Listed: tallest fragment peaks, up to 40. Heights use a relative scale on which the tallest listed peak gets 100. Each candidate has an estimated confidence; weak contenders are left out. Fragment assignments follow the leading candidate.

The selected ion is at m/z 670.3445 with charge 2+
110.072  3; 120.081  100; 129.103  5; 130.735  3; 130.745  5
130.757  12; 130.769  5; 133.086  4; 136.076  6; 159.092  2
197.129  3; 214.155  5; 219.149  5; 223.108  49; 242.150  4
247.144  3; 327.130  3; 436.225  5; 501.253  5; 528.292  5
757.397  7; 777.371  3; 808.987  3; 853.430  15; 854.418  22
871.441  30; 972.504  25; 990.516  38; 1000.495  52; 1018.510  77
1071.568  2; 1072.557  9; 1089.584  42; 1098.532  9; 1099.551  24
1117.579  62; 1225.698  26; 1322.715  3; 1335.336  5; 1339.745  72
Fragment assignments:
y2	223.108
y9	1098.532
b2	242.150
b6	757.397
b7	871.441
b7++	436.225
b8	1018.510
b9	1117.579
b4-NH3	528.292
b7-H2O	853.430
b7-NH3	854.418
b8-H2O	1000.495
a2	214.155
a8	990.516
a9	1089.584
internal FV-CO	219.149
internal FV	247.144
internal PDN	327.130
F immonium	120.081
Best match: QIFRPDNFVFG
Confidence: almost certain
Modifications: none
Calculated mass: 1338.6721 Da
Precursor mass error: +1.8 ppm
Explained intensity: 70%
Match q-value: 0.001
Observed mass: 1338.674 Da
Order not fixed by the main ion series: Q1-I2, F3-D6, F10-G11

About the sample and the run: Organism of origin: Homo sapiens. Cell pellets lysed in detergent buffer, MHC-I complexes immunoprecipitated with W6/32 beads, acid-eluted, peptides desalted on C18 stage tips; nanoLC C18 (56 or 106 min gradient) on Q Exactive HF, positive mode, top-20 DDA. The peptides were not produced by a protease digestion step. The data come from Q Exactive HF.